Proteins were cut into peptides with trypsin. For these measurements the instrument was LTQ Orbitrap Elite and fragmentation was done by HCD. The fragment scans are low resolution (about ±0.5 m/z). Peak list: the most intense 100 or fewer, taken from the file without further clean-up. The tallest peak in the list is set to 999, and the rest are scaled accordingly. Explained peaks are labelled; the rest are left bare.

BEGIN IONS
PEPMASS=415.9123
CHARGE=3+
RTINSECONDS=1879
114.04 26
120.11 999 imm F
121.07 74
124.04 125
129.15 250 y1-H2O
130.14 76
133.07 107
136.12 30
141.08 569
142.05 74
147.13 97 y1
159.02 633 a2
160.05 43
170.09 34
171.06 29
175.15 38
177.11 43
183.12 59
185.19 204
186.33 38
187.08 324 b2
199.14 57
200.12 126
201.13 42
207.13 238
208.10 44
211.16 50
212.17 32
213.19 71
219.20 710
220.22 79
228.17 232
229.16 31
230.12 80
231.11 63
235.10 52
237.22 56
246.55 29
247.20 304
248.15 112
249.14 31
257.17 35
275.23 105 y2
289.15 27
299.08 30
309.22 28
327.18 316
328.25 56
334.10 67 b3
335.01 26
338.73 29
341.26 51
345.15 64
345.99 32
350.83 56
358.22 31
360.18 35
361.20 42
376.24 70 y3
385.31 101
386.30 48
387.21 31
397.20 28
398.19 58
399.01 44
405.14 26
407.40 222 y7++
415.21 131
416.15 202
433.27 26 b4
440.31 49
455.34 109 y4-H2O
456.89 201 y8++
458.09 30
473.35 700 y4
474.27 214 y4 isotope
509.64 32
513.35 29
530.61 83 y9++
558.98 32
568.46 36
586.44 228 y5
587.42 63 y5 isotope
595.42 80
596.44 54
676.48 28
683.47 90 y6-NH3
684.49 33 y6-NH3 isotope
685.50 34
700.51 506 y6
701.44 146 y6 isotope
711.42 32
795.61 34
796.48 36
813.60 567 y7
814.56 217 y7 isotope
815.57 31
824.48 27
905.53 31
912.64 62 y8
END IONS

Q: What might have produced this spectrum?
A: GEFVINLPTKK
Est. probability: 0.99

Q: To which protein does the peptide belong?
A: Flavin reductase domain protein FMN-binding (Ccel_2225, B8I4R3, Ruminiclostridium cellulolyticum), residues 65 to 75.

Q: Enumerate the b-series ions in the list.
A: b2, b3 and b4.

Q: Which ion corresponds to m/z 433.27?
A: The annotation at m/z 433.27 is b4, which stands for the first 4 residues (GEFV), charge 1+.

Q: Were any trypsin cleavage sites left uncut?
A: Cleavage did not occur after K10; the total is 1.